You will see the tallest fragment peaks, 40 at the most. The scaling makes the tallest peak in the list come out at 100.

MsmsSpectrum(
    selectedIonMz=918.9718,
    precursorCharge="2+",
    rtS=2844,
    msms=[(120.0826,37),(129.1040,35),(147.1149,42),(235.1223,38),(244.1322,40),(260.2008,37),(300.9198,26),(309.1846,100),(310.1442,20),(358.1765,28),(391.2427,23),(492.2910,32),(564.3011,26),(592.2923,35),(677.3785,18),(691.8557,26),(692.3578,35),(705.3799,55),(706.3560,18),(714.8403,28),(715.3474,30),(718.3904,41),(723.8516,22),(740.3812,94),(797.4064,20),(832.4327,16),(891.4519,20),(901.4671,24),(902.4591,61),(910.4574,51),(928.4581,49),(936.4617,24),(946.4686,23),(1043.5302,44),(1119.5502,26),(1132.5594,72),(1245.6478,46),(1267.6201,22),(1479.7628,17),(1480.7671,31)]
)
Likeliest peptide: SGVNPHLWNNPETMIK
P(correct): 0.99
Runners-up: -
Modified residues: none | Error: +16.4 ppm | Bonds covered: 12 of 15 | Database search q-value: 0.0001 | Measured neutral mass: 1835.929 Da | Stretches of unproven order: S1-V3, P11-E12
Ions assigned: 147.1149 (y1 +K), 260.2008 (y2 +I), 391.2427 (y3 +M), 492.2910 (y4 +T), 718.3904 (y6 +PE), 832.4327 (y7 +N), 1132.5594 (y9 +WN), 1245.6478 (y10 +L), 691.8557 (y11²⁺ +H), 1479.7628 (y12 +P), 740.3812 (y12²⁺), 797.4064 (y13²⁺ +N), 244.1322 (b3 +SGV), 358.1765 (b4 +N), 592.2923 (b6 +PH), 705.3799 (b7 +L), 891.4519 (b8 +W), 1119.5502 (b10 +NN), 723.8516 (b13²⁺ +PET), 129.1040 (y1-H2O), 714.8403 (b13-H2O²⁺), 677.3785 (a7), 910.4574 (precursor-NH3²⁺), 235.1223 (internal-PH), 692.3578 (y11²⁺ iso1), 715.3474 (b13-H2O²⁺ iso1), 1480.7671 (y12 iso1)

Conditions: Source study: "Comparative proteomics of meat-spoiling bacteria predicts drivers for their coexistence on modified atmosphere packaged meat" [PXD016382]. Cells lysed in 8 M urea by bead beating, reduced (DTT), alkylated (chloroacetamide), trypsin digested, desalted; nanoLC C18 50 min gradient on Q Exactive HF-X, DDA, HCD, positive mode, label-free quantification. The sample: material: bacterial cells; medium: meat simulation medium; time: exponential growth phase. Protease: trypsin. Instrument: Q Exactive HF-X; fragmentation: HCD.